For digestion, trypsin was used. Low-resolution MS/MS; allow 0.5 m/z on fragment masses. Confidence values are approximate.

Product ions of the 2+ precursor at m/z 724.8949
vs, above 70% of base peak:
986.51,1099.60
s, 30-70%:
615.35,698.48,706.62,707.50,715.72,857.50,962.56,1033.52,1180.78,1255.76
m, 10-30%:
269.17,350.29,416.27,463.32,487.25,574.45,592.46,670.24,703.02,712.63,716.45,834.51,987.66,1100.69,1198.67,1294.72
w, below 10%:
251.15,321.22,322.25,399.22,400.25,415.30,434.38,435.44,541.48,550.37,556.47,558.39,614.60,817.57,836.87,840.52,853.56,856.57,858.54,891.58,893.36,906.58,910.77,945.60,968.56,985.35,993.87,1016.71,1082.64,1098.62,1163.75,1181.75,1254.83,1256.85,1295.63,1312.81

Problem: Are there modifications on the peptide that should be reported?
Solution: Yes, it is modified: a heavy SILAC label on K2 and a heavy SILAC label on K14.

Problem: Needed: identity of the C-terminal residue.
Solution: Lysine (K)

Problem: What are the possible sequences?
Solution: GK[Label:13C(6)15N(2)]GVLENQGAAFNK[Label:13C(6)15N(2)]
Est. probability: 0.99

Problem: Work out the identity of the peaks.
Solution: y10+ at 1099.60, y9+ at 986.51, y12+ at 1255.76, y8+ at 857.50, prec-H2O++ at 715.72, b11+ at 1033.52, b12+ at 1180.78, b10+ at 962.56, y6+ at 615.35, b7+ at 706.62, y4+ at 487.25, y3+ at 416.27, b6+ at 592.46, b13+ at 1294.72, b8+ at 834.51, b5+ at 463.32, y10+ 13C at 1100.69, b4+ at 350.29, y11+ at 1198.67, y2+ at 269.17, y9+ 13C at 987.66, b6-H2O+ at 574.45, y8-NH3+ at 840.52, b13+ 13C at 1295.63, b11-NH3+ at 1016.71, y9-H2O+ at 968.56, y12+ 13C at 1256.85, y5+ at 558.39, y10-NH3+ at 1082.64, y8+ 13C at 858.54, b10-NH3+ at 945.60, y10++ at 550.37, a5+ at 435.44, b9+ at 891.58, y3-NH3+ at 399.22, b8-NH3+ at 817.57, b12-NH3+ at 1163.75

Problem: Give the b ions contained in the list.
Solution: b4, b5, b6, b7, b8, b9, b10, b11, b12 and b13.

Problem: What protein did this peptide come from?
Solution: Bifunctional autolysin (atl, P0C5Z8), residues 1095 to 1108; it is shared, with other genes numbering 15.

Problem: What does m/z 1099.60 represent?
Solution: m/z 1099.60 is labelled y10+, which refers to the last 10 residues (LENQGAAFNK), charge 1+.